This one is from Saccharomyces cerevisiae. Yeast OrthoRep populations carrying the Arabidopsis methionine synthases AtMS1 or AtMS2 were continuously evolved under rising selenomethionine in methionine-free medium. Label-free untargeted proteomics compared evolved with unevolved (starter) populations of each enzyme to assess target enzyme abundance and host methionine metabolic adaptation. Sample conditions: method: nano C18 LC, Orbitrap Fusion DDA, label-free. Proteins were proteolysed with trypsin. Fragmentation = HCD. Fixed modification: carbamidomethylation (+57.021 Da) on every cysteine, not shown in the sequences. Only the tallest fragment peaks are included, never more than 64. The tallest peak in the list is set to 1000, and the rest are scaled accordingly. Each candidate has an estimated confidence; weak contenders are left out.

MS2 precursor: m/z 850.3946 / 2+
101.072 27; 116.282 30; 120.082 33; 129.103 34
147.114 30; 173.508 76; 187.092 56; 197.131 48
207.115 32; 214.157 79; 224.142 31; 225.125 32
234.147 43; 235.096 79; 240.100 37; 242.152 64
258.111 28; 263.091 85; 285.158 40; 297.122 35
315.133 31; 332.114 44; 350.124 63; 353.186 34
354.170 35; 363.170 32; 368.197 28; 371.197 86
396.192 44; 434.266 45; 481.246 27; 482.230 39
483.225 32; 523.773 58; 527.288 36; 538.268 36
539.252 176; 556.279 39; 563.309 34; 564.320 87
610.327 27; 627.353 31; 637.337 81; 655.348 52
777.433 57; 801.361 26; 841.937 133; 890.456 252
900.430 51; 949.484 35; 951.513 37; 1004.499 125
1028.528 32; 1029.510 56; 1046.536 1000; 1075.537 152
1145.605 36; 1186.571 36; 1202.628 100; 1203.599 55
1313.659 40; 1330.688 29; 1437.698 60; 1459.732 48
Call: MMSFQANPTEESISK - 99%
Modifications: none | Elemental formula: C71H114N18O26S2 | Calculated monoisotopic mass: 1698.7593 Da | Precursor mass error: +9.0 ppm | Cleavages seen: 10 of 14 | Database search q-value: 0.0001 | Taxon: Saccharomyces cerevisiae | Stretches of unproven order: P8-E10, S12-I13
Peak annotations:
101.072 27 <imm(Q)>; 116.282 30 <none>; 120.082 33 <imm(F)>; 129.103 34 <y1-H2O>
147.114 30 <y1>; 173.508 76 <none>; 187.092 56 <none>; 197.131 48 <none>
207.115 32 <none>; 214.157 79 <none>; 224.142 31 <none>; 225.125 32 <none>
234.147 43 <y2>; 235.096 79 <a2>; 240.100 37 <none>; 242.152 64 <none>
258.111 28 <none>; 263.091 85 <b2>; 285.158 40 <none>; 297.122 35 <none>
315.133 31 <none>; 332.114 44 <b3-H2O>; 350.124 63 <b3>; 353.186 34 <none>
354.170 35 <none>; 363.170 32 <internal-SFQ>; 368.197 28 <none>; 371.197 86 <none>
396.192 44 <none>; 434.266 45 <y4>; 481.246 27 <none>; 482.230 39 <none>
483.225 32 <none>; 523.773 58 <none>; 527.288 36 <none>; 538.268 36 <y10(2+)>
539.252 176 <none>; 556.279 39 <none>; 563.309 34 <y5>; 564.320 87 <none>
610.327 27 <none>; 627.353 31 <none>; 637.337 81 <none>; 655.348 52 <none>
777.433 57 <none>; 801.361 26 <none>; 841.937 133 <none>; 890.456 252 <y8>
900.430 51 <none>; 949.484 35 <none>; 951.513 37 <none>; 1004.499 125 <y9>
1028.528 32 <none>; 1029.510 56 <none>; 1046.536 1000 <none>; 1075.537 152 <y10>
1145.605 36 <none>; 1186.571 36 <y11-NH3>; 1202.628 100 <none>; 1203.599 55 <y11>
1313.659 40 <none>; 1330.688 29 <none>; 1437.698 60 <y13>; 1459.732 48 <none>